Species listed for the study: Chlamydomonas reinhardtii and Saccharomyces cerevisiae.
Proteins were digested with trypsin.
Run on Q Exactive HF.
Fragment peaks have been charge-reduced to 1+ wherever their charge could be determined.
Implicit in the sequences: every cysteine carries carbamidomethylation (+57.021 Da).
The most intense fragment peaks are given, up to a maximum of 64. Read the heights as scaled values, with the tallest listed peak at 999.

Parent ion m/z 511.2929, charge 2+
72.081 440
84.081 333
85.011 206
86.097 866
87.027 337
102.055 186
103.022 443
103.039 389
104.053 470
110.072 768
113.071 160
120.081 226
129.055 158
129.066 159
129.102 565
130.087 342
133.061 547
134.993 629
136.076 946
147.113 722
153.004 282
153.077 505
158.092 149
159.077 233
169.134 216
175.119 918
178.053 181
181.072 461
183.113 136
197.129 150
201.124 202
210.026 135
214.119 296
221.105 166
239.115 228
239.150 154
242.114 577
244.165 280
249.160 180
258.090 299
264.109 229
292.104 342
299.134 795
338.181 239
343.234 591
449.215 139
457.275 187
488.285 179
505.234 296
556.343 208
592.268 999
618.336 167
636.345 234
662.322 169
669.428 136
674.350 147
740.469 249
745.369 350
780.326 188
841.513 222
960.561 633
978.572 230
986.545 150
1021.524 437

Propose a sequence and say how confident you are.
[Carbamyl]-HTAIVNPVK, fairly high

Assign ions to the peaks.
{"imm. L/I": 86.097, "imm. H": 110.072, "y1": 147.113, "y3": 343.234, "y1-H2O": 129.102, "a1": 153.077, "b1": 181.072, "imm. V": 72.081, "y1-NH3": 130.087, "imm. K-NH3": 84.081, "y7": 740.469, "b2-H2O": 264.109, "y8": 841.513, "y5": 556.343, "y4": 457.275, "b6-NH3": 662.322, "y6": 669.428}